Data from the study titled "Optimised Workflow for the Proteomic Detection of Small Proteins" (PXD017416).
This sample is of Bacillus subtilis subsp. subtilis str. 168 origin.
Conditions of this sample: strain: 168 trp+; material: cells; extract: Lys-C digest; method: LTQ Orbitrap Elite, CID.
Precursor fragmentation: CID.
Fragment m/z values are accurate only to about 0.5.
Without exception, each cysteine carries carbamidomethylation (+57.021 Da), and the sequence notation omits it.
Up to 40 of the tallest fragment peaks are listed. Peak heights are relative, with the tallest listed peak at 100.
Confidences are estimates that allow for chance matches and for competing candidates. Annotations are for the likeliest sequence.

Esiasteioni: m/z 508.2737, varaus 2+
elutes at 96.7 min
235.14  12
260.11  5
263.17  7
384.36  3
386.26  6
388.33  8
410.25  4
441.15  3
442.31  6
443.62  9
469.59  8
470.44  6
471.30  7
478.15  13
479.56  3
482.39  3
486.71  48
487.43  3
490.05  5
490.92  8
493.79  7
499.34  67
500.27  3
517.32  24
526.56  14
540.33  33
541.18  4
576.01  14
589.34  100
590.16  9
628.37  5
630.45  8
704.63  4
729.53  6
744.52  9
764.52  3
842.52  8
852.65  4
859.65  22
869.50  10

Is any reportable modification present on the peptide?
Yes, record carbamylation on the N-terminus.

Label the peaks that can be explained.
388.33 y3 +QLK
517.32 y4 +E
630.45 y5 +I
744.52 y6 +N
859.65 y7 +D
386.26 b3 +(+43.01)-LDN
628.37 b5 +IE
869.50 b7 +QL
842.52 y7-NH3
482.39 b4-NH3
471.30 a4

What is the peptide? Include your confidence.
(+43.01)-LDNIEQLK (fairly high, 90%)

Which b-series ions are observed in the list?
b3, b5 and b7.

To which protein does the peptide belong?
Iron(3+)-hydroxamate-binding protein FhuD (fhuD, P37580), residues 146 to 153.